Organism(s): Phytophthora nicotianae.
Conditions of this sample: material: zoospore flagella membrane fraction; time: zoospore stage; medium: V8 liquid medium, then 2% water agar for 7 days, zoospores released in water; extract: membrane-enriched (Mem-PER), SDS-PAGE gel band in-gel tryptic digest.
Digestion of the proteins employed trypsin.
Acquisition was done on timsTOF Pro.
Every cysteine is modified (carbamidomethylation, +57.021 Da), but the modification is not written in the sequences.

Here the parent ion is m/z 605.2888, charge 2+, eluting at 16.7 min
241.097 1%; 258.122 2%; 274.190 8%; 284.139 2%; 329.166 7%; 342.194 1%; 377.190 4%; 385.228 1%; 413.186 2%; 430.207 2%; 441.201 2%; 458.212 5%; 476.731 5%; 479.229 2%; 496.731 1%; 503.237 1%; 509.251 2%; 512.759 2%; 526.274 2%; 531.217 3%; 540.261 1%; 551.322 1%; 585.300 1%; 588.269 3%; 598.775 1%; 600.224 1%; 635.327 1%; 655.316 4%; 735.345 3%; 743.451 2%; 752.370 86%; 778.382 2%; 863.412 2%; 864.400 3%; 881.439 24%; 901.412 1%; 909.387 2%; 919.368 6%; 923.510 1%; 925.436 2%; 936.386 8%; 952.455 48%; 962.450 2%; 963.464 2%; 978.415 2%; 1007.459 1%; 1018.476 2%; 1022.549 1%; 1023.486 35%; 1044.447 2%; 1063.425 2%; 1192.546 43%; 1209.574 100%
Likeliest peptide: WAAEPEHDVR
ID confidence: firm
Formula: C53H76N16O17 | Precursor error: +4.6 ppm | Explained intensity: 72% | Backbone bonds with an ion: 7 of 9 | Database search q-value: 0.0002 | Observed mass: 1208.563 Da | Cleavage: one end was not made by the enzyme
Identified fragments: 274.190 y2, 526.274 y4, 655.316 y5, 752.370 y6, 441.201 y7^2, 952.455 y8, 476.731 y8^2, 1023.486 y9, 258.122 b2, 329.166 b3, 458.212 b4, 936.386 b8, 509.251 y4-NH3, 735.345 y6-NH3, 863.412 y7-H2O, 864.400 y7-NH3, 503.237 y9-H2O^2, 430.207 a4, 1209.574 prec